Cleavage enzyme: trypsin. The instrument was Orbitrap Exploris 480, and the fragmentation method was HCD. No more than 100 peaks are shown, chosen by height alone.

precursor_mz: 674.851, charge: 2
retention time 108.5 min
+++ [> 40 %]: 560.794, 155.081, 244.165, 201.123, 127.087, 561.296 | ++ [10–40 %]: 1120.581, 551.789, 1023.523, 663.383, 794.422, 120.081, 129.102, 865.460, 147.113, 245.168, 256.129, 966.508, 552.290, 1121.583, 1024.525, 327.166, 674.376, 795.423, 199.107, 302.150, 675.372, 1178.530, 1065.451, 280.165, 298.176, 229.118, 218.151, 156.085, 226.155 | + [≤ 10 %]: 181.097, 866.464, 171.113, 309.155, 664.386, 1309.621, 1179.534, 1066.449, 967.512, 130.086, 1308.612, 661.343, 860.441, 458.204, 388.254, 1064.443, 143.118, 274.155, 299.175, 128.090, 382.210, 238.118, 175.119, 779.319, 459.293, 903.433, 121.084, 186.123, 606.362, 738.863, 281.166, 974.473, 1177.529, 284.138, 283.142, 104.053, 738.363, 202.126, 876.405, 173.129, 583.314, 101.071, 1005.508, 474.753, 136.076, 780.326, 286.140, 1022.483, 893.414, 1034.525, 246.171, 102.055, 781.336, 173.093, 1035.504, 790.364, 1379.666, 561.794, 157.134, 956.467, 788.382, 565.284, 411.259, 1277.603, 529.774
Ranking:
#1 DIPGTAMGFAGLAK	99%
Mods: none; Molecular formula: C60H97N15O18S; Explained intensity: 68%; Neutral mass: 1347.687 Da
Ions assigned: 104.053 = Imm-M; 120.081 = Imm-F; 121.084 = Imm-F isotope; 127.087 = internal-PG-CO; 128.090 = internal-PG-CO isotope; 129.102 = y1-H2O+; 130.086 = y1-NH3+; 143.118 = internal-GL-CO; 147.113 = y1+; 155.081 = internal-PG; 156.085 = internal-PG isotope; 171.113 = internal-GL; 173.093 = internal-TA; 201.123 = a2+; 202.126 = a2+ isotope; 218.151 = y2+; 229.118 = b2+; 238.118 = internal-PGT-H2O; 256.129 = internal-PGT; 298.176 = a3+; 327.166 = internal-PGTA; 388.254 = y4+; 458.204 = internal-PGTAM; 459.293 = y5+; 474.753 = y10-H2O++; 551.789 = y12-H2O++; 552.290 = y12-H2O++ isotope; 560.794 = y12++; 561.296 = y12++ isotope; 561.794 = y12++ 2nd isotope; 606.362 = y6+; 663.383 = y7+; 664.386 = y7+ isotope; 794.422 = y8+; 795.423 = y8+ isotope; 865.460 = y9+; 866.464 = y9+ isotope; 966.508 = y10+; 967.512 = y10+ isotope; 1005.508 = y11-H2O+; 1023.523 = y11+; 1024.525 = y11+ isotope; 1120.581 = y12+; 1121.583 = y12+ isotope